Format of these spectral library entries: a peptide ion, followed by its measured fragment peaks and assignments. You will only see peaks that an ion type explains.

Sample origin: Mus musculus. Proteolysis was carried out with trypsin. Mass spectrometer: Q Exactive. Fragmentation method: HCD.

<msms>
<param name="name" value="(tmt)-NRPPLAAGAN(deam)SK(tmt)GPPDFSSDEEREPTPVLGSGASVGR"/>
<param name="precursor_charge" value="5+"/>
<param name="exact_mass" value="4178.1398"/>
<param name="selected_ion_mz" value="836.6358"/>
<mz_array>169.13 175.12 197.13 230.17 250.66 290.67 339.20 393.22 418.24 431.26 475.29 483.29 500.31 546.32 565.33 565.66 596.84 597.68 633.33 668.37 690.35 717.40 741.91 803.44 806.43 813.76 833.23 833.43 833.64 838.50 847.50 870.95 871.45 996.51 999.56 1000.56 1089.02 1192.68 1197.66 1326.70</mz_array>
<intensity_array>10 29 7 74 8 27 20 7 9 7 7 24 7 8 26 30 100 15 17 69 51 6 18 38 22 23 8 33 24 6 6 21 28 16 21 21 16 7 21 8</intensity_array>
<assignment>"internal PV-CO" "y1" "internal PV" "whole tag" "b2(2+)" "b3-NH3(2+)" "b4-NH3(2+)" "y9-H2O(2+)" "y4" "b6-NH3(2+)" "b7(2+)" "b2-NH3" "b2" "b12(3+)" "b13(3+)" "b13(3+)+i" "b10(2+)" "b14(3+)" "y7" "b16(3+)" "y8" "b17(3+)" "y15(2+)" "y9" "y16(2+)" "b20(3+)" "parent-NH3(5+)" "parent-NH3(5+)+i" "parent-NH3(5+)+2i" "b13-H2O(2+)" "b13(2+)" "y17(2+)" "y17(2+)+i" "y27(3+)" "y11" "y11+i" "y21(2+)" "b10" "y13" "y14"</assignment>
</msms>
Match probability: 98%

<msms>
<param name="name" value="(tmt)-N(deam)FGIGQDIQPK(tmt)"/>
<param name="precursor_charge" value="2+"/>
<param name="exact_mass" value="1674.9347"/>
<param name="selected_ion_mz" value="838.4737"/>
<mz_array>120.08 230.17 317.20 345.20 376.28 473.33 549.29 583.37 584.36 601.38 634.37 657.37 662.37 714.47 719.39 962.48 1014.57 1331.75 1332.76</mz_array>
<intensity_array>11 75 3 100 24 63 6 2 7 2 7 14 3 6 3 15 7 2 3</intensity_array>
<assignment>"immonium F" "whole tag" "a1" "b1" "y1" "y2" "b3" "y3-H2O" "y3-NH3" "y3" "a4" "y10-H2O(2+)" "b4" "y4" "b5" "b7" "y7" "y10" "y10+i"</assignment>
</msms>
Match probability: 99%

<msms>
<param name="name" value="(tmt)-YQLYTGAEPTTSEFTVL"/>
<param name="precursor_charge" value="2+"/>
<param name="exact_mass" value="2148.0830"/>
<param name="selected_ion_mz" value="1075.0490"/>
<mz_array>101.07 102.06 120.08 136.08 230.11 230.17 231.17 258.11 282.14 300.12 300.15 318.13 359.16 365.24 387.19 393.18 393.23 465.20 493.30 516.23 521.29 606.38 634.38 769.45 797.44 870.49 880.48 898.49 937.50 955.51 998.55 1026.55 1127.59 1128.59 1137.58 1155.59</mz_array>
<intensity_array>5 14 64 17 5 46 16 5 63 17 11 6 6 11 5 8 33 5 7 10 68 18 75 11 54 4 5 36 9 34 10 49 7 10 5 100</intensity_array>
<assignment>"immonium Q" "immonium E" "immonium F" "immonium Y" "internal TGA" "whole tag" "y2" "internal GAE" "internal PTT-H2O" "internal TSE-H2O" "internal PTT" "internal TSE" "internal TGAE" "a1" "internal PTTS" "internal YTGA" "b1" "internal TSEF" "a2" "internal PTTSE" "b2" "a3" "b3" "a4" "b4" "a5" "b5-H2O" "b5" "b6-H2O" "b6" "a7" "b7" "a8" "a8+i" "b8-H2O" "b8"</assignment>
</msms>
Match probability: 99%